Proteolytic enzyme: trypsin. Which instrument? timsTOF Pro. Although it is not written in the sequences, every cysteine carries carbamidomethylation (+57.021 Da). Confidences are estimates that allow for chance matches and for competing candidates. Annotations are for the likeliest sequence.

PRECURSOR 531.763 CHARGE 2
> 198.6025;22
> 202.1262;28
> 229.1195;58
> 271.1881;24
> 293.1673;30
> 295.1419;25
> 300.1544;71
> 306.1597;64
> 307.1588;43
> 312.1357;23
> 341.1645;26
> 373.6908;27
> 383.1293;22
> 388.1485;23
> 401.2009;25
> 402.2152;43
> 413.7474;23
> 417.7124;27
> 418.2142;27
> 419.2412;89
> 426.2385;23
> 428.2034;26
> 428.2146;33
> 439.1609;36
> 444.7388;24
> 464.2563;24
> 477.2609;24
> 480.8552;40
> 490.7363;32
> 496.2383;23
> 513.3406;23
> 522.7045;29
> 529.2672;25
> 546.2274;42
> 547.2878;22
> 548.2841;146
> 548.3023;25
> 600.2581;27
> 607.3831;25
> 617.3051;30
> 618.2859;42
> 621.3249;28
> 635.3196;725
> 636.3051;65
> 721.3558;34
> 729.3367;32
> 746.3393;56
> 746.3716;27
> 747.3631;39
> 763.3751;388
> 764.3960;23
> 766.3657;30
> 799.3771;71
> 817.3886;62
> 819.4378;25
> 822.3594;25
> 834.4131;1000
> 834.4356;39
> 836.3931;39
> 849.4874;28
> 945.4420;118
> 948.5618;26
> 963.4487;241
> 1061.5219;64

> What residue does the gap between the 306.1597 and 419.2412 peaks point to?
The gap equals 113.0815 and corresponds to leucine or isoleucine (L/I), which has a residue mass of 113.0841.

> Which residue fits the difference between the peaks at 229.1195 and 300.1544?
That is a gap of 71.0349, so it matches alanine (A) (residue mass 71.0371).

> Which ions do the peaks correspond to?
834.41: y_7
635.32: y_5
763.38: y_6
963.45: y_8
548.28: y_4
945.44: y_8-18
419.24: y_3
300.15: b_3
306.16: y_2
817.39: y_7-17
229.12: b_2
746.34: y_6-17
402.22: y_3-17
618.29: y_5-17
428.21: b_4
617.31: y_5-18
417.71: y_7^2+
418.21: y_7^2+ iso1

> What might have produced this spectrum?
VEAQSELMR [99%]

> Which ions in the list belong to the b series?
b2, b3 and b4.

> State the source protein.
Small ribosomal subunit protein bS20 (rpsT, B8GWW4), residues 52 to 60.